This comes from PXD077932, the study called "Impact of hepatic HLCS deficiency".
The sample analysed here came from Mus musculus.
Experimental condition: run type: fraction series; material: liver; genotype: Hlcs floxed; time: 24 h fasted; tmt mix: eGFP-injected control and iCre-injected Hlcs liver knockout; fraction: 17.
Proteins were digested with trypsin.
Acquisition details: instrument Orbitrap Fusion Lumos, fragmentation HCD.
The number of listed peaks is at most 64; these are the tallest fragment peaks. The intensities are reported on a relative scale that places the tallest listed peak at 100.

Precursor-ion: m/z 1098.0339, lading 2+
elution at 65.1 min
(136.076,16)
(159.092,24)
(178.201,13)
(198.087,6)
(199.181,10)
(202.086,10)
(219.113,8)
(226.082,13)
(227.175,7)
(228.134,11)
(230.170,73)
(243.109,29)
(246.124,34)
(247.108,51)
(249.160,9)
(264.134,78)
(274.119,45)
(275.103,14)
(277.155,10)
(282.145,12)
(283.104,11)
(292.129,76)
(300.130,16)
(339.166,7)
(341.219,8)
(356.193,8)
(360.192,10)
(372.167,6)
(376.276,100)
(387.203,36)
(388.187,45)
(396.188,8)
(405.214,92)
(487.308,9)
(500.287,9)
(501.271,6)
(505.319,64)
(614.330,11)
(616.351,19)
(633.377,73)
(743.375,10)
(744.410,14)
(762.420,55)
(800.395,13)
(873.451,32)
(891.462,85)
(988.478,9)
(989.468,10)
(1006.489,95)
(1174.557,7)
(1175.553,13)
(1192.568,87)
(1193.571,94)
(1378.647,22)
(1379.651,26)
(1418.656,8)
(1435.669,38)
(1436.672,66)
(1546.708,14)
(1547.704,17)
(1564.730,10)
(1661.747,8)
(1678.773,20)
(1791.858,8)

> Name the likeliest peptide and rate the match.
QYLLNQGWWDEEQEK(+229.16) (prob. 99%)

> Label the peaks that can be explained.
376.276 = y_1, 505.319 = y_2, 633.377 = y_3, 762.420 = y_4, 891.462 = y_5, 1006.489 = y_6, 1192.568 = y_7, 1378.647 = y_8, 1435.669 = y_9, 292.129 = b_2, 405.214 = b_3, 487.308 = y_2-H2O, 616.351 = y_3-NH3, 744.410 = y_4-H2O, 873.451 = y_5-H2O, 988.478 = y_6-H2O, 989.468 = y_6-NH3, 1174.557 = y_7-H2O, 1175.553 = y_7-NH3, 1546.708 = y_10-NH3, 274.119 = b_2-H2O, 275.103 = b_2-NH3, 387.203 = b_3-H2O, 388.187 = b_3-NH3, 500.287 = b_4-H2O, 501.271 = b_4-NH3, 614.330 = b_5-H2O, 743.375 = b_6-NH3, 800.395 = b_7-NH3, 264.134 = a_2, 199.181 = internal LL-CO, 227.175 = internal LL, 228.134 = internal LN, 243.109 = internal NQ, 249.160 = internal YL-CO, 277.155 = internal YL, 300.130 = internal NQG, 341.219 = internal LLN, 356.193 = internal LNQ, 372.167 = internal QGW, 136.076 = Imm-Y, 159.092 = Imm-W, 230.170 = cleaved tag, 1193.571 = y_7 isotope, 1379.651 = y_8 isotope, 1436.672 = y_9 isotope, 1547.704 = y_10-NH3 isotope

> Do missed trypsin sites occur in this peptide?
Missed cleavages: none.